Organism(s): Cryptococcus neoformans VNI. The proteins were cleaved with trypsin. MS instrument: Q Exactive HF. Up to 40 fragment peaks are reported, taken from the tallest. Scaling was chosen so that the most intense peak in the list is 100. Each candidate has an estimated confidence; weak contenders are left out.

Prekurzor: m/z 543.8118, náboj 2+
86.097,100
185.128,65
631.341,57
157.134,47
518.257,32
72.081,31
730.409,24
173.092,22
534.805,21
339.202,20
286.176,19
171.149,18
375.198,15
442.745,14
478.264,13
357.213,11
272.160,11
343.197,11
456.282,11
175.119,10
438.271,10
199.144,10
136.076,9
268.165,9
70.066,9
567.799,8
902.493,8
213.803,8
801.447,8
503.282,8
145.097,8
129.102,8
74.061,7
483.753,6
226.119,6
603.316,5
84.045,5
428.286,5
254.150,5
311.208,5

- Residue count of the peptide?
  It contains 10 residues.

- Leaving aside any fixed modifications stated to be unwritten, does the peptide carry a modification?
  Yes, report methylation on E7.

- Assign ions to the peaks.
  y1 175.119
y3 375.198
y4 518.257
y5 631.341
y6 730.409
y7 801.447
y8 902.493
b2 185.128
b3 286.176
b4 357.213
b5 456.282
y8-H2O 2+ 442.745
y9-H2O 2+ 478.264
b3-H2O 268.165
b4-H2O 339.202
b5-H2O 438.271
a2 157.134
a5 428.286
precursor-H2O 2+ 534.805
internal AT-CO 145.097
internal AT 173.092
internal TAV-H2O 254.150
internal TAV 272.160
internal ATAV 343.197
imm V 72.081
imm T 74.061
imm E-H2O 84.045
imm L/I 86.097

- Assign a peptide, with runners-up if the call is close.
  {"IATAVLE(+14.02)AER": "85%"}

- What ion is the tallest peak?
  m/z 86.097 is identified as imm L/I, representing the immonium ion of leucine or isoleucine.

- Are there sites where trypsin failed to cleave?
  No missed sites.

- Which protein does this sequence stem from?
  Small subunit ribosomal protein S19e (CNAG_03000, J9VH03), residues 132 to 141.